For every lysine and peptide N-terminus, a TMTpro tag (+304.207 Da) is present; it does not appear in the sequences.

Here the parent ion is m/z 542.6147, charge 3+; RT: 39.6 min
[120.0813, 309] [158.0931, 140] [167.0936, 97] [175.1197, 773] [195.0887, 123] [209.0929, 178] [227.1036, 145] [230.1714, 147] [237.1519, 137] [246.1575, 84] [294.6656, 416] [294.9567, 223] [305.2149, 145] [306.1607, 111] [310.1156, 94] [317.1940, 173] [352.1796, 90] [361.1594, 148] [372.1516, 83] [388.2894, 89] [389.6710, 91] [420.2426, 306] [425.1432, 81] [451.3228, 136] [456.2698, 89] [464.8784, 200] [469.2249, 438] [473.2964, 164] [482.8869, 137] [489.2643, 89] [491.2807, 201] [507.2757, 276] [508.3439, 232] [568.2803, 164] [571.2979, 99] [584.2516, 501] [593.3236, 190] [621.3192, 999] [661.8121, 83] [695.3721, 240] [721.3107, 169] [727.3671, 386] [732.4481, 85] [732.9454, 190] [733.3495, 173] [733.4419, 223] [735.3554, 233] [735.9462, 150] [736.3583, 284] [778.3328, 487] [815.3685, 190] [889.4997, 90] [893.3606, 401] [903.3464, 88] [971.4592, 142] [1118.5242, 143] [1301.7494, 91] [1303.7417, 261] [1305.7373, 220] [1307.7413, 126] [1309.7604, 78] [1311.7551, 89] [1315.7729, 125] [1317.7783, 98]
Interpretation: GEFGVEDDRAAR
Confidence: confident
Modifications: only the fixed ones
Formula: C62[13C]7H109N19[15N]2O24
Monoisotopic mass: 1624.8130 Da
Share of listed intensity explained: 29%
Bond coverage: 8 of 11
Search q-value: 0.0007
Neutral mass: 1624.822 Da
Residues the ladder does not order: G1-E2, F3-G4, V5-E6
Peak labels: 120.0813 (imm(F)) | 158.0931 (y1-NH3) | 175.1197 (y1) | 237.1519 (y4²⁺) | 246.1575 (y2) | 294.6656 (y5²⁺) | 305.2149 (intact tag) | 317.1940 (y3) | 352.1796 (y6²⁺) | 456.2698 (y4-NH3) | 473.2964 (y4) | 491.2807 (b2) | 568.2803 (y10²⁺) | 571.2979 (y5-NH3) | 695.3721 (b4) | 815.3685 (y7-NH3) | 971.4592 (y9-NH3) | 1118.5242 (y10-NH3)

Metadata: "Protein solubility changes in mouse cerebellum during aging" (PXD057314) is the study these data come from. The biological source of the sample is Mus musculus. Experimental condition: run type: fraction series; material: cerebellum; fraction: 30. Peptides were produced with trypsin as the protease. Mass spectrometer Orbitrap Exploris 480, fragmentation HCD.